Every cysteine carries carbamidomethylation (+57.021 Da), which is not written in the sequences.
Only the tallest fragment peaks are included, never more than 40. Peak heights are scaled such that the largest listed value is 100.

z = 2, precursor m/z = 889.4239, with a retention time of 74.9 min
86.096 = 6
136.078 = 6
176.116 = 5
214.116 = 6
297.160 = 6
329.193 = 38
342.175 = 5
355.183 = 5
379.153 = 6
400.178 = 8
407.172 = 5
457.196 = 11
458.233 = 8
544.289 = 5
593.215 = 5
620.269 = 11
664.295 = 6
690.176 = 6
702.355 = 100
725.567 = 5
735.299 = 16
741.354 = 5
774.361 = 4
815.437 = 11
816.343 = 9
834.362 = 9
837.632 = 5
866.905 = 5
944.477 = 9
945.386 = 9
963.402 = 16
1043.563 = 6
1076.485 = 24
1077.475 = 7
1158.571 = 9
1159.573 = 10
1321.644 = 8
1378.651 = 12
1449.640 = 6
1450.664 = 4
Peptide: AAADAGYDVEIPFEPGR
Estimated confidence: 99%
Modified residues: none; Formula: C79H116N20O27; Bonds covered: 10 of 16; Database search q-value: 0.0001; Source protein: Catalase-peroxidase (perA, I3R5Q4); Position in protein: 528-544; Neutral mass: 1776.833 Da
Fragment ions: 329.193 y3; 458.233 y4; 702.355 y6; 815.437 y7; 944.477 y8; 1043.563 y9; 1158.571 y10; 1321.644 y11; 1378.651 y12; 214.116 b3; 400.178 b5; 457.196 b6; 620.269 b7; 735.299 b8; 834.362 b9; 963.402 b10; 1076.485 b11; 1449.640 b14; 774.361 y14-NH3^2+; 816.343 b9-H2O; 945.386 b10-H2O; 86.096 immonium L/I; 136.078 immonium Y; 1159.573 y10 iso1

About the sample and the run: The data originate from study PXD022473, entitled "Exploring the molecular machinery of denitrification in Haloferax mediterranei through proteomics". Source species: Haloferax mediterranei ATCC 33500. The sample: strain: R-4 (ATCC 33500); material: membrane fraction (detergent micelles); genotype: wild type; treatment: anaerobic with 50 mM nitrate (denitrifying); time: 6 days anaerobic incubation; medium: 20% salt water with 0.5% yeast extract; extract: Triton X-100 solubilised membrane proteins; method: reversed-phase peptide LC, positive ESI QTOF, Auto MS/MS. The enzyme used for digestion was trypsin. Fragmentation = CID.